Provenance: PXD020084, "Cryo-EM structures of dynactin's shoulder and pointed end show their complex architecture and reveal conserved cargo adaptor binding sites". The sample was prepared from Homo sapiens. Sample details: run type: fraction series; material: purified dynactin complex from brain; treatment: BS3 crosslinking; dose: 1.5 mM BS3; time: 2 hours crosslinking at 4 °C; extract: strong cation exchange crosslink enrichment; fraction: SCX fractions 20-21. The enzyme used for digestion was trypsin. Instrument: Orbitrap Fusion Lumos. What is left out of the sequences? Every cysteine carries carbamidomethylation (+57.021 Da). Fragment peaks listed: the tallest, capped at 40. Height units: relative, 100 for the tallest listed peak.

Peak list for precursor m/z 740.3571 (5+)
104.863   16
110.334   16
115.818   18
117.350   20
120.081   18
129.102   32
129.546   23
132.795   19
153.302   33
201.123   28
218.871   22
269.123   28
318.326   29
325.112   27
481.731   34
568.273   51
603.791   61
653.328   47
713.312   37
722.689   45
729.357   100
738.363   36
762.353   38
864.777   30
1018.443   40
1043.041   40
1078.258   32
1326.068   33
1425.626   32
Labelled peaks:
mz,ion
1018.443,y9+
1425.626,y12+ +YLM
713.312,y12++
568.273,b10++
603.791,b11++ +A
653.328,b12++ +V
738.363,b14-H2O++
269.123,internal PNG
Shortlist:
#1 MIHSMVAHLDAVTSLAVDPNGIYLMSGSHDCSIR [toss-up, 60%]